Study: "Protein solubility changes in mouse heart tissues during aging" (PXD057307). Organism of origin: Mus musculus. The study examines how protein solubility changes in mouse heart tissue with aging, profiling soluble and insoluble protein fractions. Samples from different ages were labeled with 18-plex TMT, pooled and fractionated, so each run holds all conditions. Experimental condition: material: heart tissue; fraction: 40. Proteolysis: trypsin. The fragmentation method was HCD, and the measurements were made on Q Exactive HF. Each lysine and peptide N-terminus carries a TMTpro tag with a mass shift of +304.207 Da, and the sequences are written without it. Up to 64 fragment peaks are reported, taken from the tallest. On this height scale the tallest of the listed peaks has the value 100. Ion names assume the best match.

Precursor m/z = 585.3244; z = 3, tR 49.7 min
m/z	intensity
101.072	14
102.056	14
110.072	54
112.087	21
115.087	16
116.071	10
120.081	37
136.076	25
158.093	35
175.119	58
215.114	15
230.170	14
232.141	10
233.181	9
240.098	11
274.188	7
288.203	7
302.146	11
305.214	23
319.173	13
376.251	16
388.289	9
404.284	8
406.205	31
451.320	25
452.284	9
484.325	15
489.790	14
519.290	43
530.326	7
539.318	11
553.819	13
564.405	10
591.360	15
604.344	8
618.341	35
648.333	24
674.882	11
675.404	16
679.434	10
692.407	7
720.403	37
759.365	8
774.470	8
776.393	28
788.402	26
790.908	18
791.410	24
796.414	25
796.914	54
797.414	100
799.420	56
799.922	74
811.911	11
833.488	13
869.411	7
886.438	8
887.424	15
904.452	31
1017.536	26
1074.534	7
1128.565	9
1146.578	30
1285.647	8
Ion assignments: 101.072 imm(Q), 102.056 imm(E), 112.087 imm(R-NH3), 120.081 imm(F), 158.093 y1-NH3, 175.119 y1, 215.114 y2-NH3, 232.141 y2, 302.146 y3-NH3, 305.214 cleaved tag, 319.173 y3, 406.205 y4, 452.284 b1, 489.790 b5 2+, 519.290 y5, 553.819 b6 2+, 591.360 b2-NH3, 618.341 b7 2+, 648.333 y6, 674.882 b8 2+, 720.403 b3-NH3, 759.365 y7-NH3, 776.393 y7, 833.488 b4-NH3, 886.438 y8-H2O, 887.424 y8-NH3, 904.452 y8, 1017.536 y9, 1128.565 y10-H2O, 1146.578 y10, 1285.647 y11-NH3
Best hit: FREIQQELSSGR [99%]
PTMs: only the fixed ones
Chemical formula: C69[13C]7H125N21[15N]2O24
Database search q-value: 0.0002
Observed mass: 1752.951 Da
Order not fixed by the main ion series: none